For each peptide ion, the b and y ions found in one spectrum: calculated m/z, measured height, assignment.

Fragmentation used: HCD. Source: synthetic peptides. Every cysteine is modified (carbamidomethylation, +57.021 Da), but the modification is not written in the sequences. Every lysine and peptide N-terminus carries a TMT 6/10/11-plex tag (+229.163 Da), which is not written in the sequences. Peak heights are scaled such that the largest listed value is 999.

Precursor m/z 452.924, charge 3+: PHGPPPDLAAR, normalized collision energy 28
175.119, 50 [y1] / 232.645, 170 [b2++]
246.156, 10 [y2] / 261.155, 599 [b3++]
309.682, 999 [b4++] / 317.193, 40 [y3]
321.682, 40 [y6++] / 358.208, 70 [b5++]
370.208, 340 [y7++] / 418.735, 470 [y8++]
430.277, 190 [y4] / 447.246, 80 [y9++]
464.282, 250 [b2] / 520.790, 30 [b8++]
521.303, 939 [b3] / 545.304, 100 [y5]
556.309, 30 [b9++] / 618.356, 50 [b4]
642.357, 669 [y6] / 739.410, 669 [y7]
836.462, 40 [y8] / 893.484, 20 [y9]

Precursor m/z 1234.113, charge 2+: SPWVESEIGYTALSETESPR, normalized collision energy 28
272.172, 160 [y2] / 317.202, 999 [b1]
359.204, 420 [y3] / 589.294, 270 [y5]
600.334, 170 [b3] / 699.403, 480 [b4]
718.337, 100 [y6] / 805.369, 250 [y7]
828.445, 410 [b5] / 915.477, 140 [b6]
918.453, 100 [y8] / 1044.520, 370 [b7]
1076.016, 460 [y19++] / 1090.537, 180 [y10]
1157.604, 430 [b8] / 1214.625, 90 [b9]
1253.601, 150 [y11] / 1310.622, 659 [y12]
1377.689, 140 [b10] / 1423.706, 280 [y13]
1552.749, 70 [y14] / 1639.781, 180 [y15]
1662.858, 100 [b13] / 1768.824, 210 [y16]

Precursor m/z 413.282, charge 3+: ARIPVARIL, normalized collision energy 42
132.102, 90 [y1] / 229.158, 999 [b2++]
245.186, 70 [y2] / 285.700, 70 [b3++]
286.200, 20 [y5++] / 301.207, 270 [b1]
334.226, 90 [b4++] / 334.726, 50 [y6++]
383.760, 150 [b5++] / 401.287, 30 [y3]
419.279, 110 [b6++] / 457.308, 40 [b2]
472.324, 190 [y4] / 571.393, 140 [y5]
668.445, 260 [y6] / 766.514, 10 [b5]
781.529, 30 [y7] / 837.551, 20 [b6]

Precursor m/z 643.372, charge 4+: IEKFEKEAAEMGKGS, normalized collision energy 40
106.050, 30 [y1] / 163.071, 60 [y2]
343.254, 649 [b1] / 354.699, 50 [y5++]
415.281, 330 [b3++] / 419.221, 40 [y6++]
472.297, 430 [b2] / 488.313, 160 [b6+++]
488.815, 140 [b4++] / 520.329, 210 [y3]
531.327, 569 [b7+++] / 553.337, 330 [b5++]
555.006, 480 [b8+++] / 577.351, 999 [y4]
578.685, 380 [b9+++] / 621.699, 669 [b10+++]
665.379, 150 [b11+++] / 684.387, 100 [b12+++]
700.397, 130 [y13+++] / 708.391, 679 [y5]
731.965, 60 [b6++] / 733.408, 180 [y10++]
743.411, 200 [y14+++] / 796.487, 130 [b7++]
797.929, 60 [y11++] / 829.555, 40 [b3]
832.005, 100 [b8++] / 837.434, 310 [y6]
867.524, 140 [b9++] / 871.463, 90 [y12++]
908.471, 270 [y7] / 932.045, 250 [b10++]
979.508, 280 [y8] / 997.565, 60 [b11++]
1026.076, 90 [b12++] / 1105.666, 60 [b5]
1108.551, 120 [y9] / 1114.614, 30 [y14++]

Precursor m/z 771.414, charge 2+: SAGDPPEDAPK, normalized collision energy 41
317.202, 130 [b1] / 376.276, 170 [y1]
388.239, 90 [b2] / 443.248, 20 [y6++]
445.261, 90 [b3] / 473.328, 470 [y2]
491.774, 40 [y7++] / 544.366, 340 [y3]
560.288, 999 [b4] / 657.341, 30 [b5]
659.393, 50 [y4] / 788.435, 30 [y5]
885.488, 90 [y6] / 982.541, 300 [y7]
998.463, 70 [b8] / 1069.500, 10 [b9]

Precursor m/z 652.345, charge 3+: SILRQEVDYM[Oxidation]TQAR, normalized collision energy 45
175.119, 579 [y1] / 246.156, 90 [y2]
317.202, 340 [b1] / 350.239, 180 [b4++]
374.215, 400 [y3] / 414.269, 40 [b5++]
430.286, 599 [b2] / 475.262, 140 [y4]
478.790, 250 [b6++] / 528.324, 100 [b7++]
543.370, 340 [b3] / 585.838, 999 [b8++]
667.369, 150 [b9++] / 699.471, 90 [b4]
956.573, 30 [b6] / 1170.668, 70 [b8]

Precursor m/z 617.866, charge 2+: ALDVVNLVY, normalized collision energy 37
182.081, 40 [y1] / 281.150, 30 [y2]
301.207, 20 [b1] / 414.291, 20 [b2]
529.318, 280 [b3] / 628.387, 709 [b4]
727.455, 450 [b5] / 841.498, 999 [b6]
954.582, 140 [b7]

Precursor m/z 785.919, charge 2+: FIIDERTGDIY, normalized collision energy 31
182.081, 20 [y1] / 295.165, 10 [y2]
377.239, 200 [b1] / 490.323, 150 [b2]
502.292, 50 [b6++] / 552.816, 10 [b7++]
581.327, 10 [b8++] / 603.407, 90 [b3]
638.840, 999 [b9++] / 695.382, 100 [b10++]
718.434, 859 [b4] / 724.362, 90 [y6]
847.476, 70 [b5] / 853.405, 829 [y7]
968.432, 50 [y8] / 1081.516, 80 [y9]
1194.600, 140 [y10]

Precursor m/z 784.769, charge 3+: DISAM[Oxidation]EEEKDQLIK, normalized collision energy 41
345.197, 999 [b1] / 376.276, 679 [y1]
458.281, 300 [b2] / 489.360, 300 [y2]
545.313, 330 [b3] / 601.897, 90 [y6++]
602.444, 150 [y3] / 616.350, 280 [b4]
666.419, 70 [y7++] / 730.502, 300 [y4]
730.940, 80 [y8++] / 795.461, 50 [y9++]
811.903, 20 [b10++] / 845.529, 110 [y5]
875.932, 10 [b11++] / 892.428, 10 [b6]
989.016, 10 [b13++] / 1977.025, 20 [b13]

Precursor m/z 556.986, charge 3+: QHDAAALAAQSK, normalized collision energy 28
248.147, 20 [b2++] / 296.187, 10 [y3++]
305.661, 240 [b3++] / 341.180, 480 [b4++]
358.229, 30 [b1] / 376.276, 180 [y1]
376.698, 929 [b5++] / 412.217, 999 [b6++]
463.308, 390 [y2] / 468.759, 180 [b7++]
495.288, 30 [b2] / 504.277, 90 [b8++]
539.796, 20 [b9++] / 591.366, 260 [y3]
610.315, 70 [b3] / 662.403, 300 [y4]
681.352, 60 [b4] / 733.441, 210 [y5]
752.389, 110 [b5] / 823.426, 240 [b6]
846.525, 30 [y6] / 917.562, 20 [y7]
936.510, 70 [b7] / 1007.547, 40 [b8]
1078.584, 30 [b9]

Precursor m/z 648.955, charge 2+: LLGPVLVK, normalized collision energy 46
343.254, 999 [b1] / 344.252, 80 [y4++]
376.276, 559 [y1] / 456.338, 400 [b2]
475.344, 340 [y2] / 513.360, 330 [b3]
588.428, 300 [y3] / 610.413, 60 [b4]
687.497, 40 [y4] / 709.481, 240 [b5]
784.549, 110 [y5] / 822.565, 130 [b6]
841.571, 150 [y6] / 921.633, 20 [b7]
954.655, 60 [y7]

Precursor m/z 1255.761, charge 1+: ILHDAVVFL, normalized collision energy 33
343.254, 380 [b1] / 456.338, 519 [b2]
593.397, 290 [b3] / 708.424, 999 [b4]
779.461, 839 [b5] / 800.430, 50 [y7]
878.530, 889 [b6] / 913.514, 30 [y8]
977.598, 519 [b7] / 1124.667, 150 [b8]